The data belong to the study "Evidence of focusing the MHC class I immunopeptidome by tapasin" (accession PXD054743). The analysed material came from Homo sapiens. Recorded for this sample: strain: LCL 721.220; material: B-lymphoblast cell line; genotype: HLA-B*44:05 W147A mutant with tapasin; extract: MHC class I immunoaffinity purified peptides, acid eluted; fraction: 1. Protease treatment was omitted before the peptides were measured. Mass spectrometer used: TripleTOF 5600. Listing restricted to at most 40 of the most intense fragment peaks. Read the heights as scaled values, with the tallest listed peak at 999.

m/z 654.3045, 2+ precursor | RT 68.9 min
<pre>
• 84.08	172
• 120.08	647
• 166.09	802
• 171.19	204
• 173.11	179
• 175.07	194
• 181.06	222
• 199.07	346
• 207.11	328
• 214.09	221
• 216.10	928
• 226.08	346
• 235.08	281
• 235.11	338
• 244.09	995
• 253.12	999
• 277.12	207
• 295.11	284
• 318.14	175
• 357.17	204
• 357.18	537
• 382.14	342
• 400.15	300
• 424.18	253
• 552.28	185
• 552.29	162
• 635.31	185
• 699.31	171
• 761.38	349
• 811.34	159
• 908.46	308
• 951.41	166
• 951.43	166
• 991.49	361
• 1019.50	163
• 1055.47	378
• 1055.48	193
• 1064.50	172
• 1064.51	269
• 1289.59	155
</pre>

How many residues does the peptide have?
10 residues.

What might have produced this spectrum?
NELKEFFM[Oxidation]SF
How sure: very high

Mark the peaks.
120.08 -> imm. F; 166.09 -> y1; 216.10 -> a2; 226.08 -> b2-H2O; 235.08 -> internal-M[Oxidation]S; 235.11 -> y2-H2O; 244.09 -> b2; 253.12 -> y2; 277.12 -> internal-EF; 295.11 -> internal-FM[Oxidation]; 357.18 -> b3; 382.14 -> y3-H2O; 400.15 -> y3; 424.18 -> internal-EFF; 552.28 -> internal-KEFF; 761.38 -> b6; 908.46 -> b7; 951.43 -> y7; 991.49 -> b8-CH4SO; 1055.48 -> b8; 1064.51 -> y8

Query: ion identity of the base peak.
The peak at m/z 253.12 is y2: the last 2 residues (SF), charge 1+.

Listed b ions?
b2, b3, b6, b7 and b8.

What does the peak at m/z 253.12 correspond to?
m/z 253.12 is labelled y2, which refers to the last 2 residues (SF), charge 1+.

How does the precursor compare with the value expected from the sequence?
Compared with the calculated m/z (654.3025), the error amounts to +3.1 ppm.